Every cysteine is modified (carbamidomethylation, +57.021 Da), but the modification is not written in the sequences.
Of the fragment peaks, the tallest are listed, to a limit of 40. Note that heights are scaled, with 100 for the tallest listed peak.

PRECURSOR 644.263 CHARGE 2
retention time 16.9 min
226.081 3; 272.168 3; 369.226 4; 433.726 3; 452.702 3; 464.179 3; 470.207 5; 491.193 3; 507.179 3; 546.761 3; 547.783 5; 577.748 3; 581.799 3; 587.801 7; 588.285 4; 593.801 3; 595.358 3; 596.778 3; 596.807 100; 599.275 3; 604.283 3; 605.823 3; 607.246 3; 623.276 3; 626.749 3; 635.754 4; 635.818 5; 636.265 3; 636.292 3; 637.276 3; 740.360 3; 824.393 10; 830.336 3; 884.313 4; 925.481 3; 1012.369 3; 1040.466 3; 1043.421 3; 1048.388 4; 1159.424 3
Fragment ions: 470.207 (y3) | 884.313 (y6) | 1012.369 (y7) | 1159.424 (y8) | 491.193 (b7++) | 635.754 (prec-NH3++)
Peptide candidates: {"KFQY[Phospho]GNYCK": "85%", "something else": "15%"}
Modified residues: phosphorylation on Y4 | Elemental formula: C55H79N14O18PS | Cleavages seen: 5 of 8 | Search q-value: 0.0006 | Protein match: 7SK snRNA methylphosphate capping enzyme (MEPCE, Q7L2J0) | Protein positions: 412-420 | Protein's organism: Homo sapiens | Neutral mass: 1286.511 Da | Stretches of unproven order: Y4-N6, C8-K9

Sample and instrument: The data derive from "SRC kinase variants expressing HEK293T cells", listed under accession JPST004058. The sample comes from Homo sapiens. Experimental condition: strain: HEK293T; material: cell lysate; extract: TiO2 phosphopeptide enrichment. Enzyme: trypsin.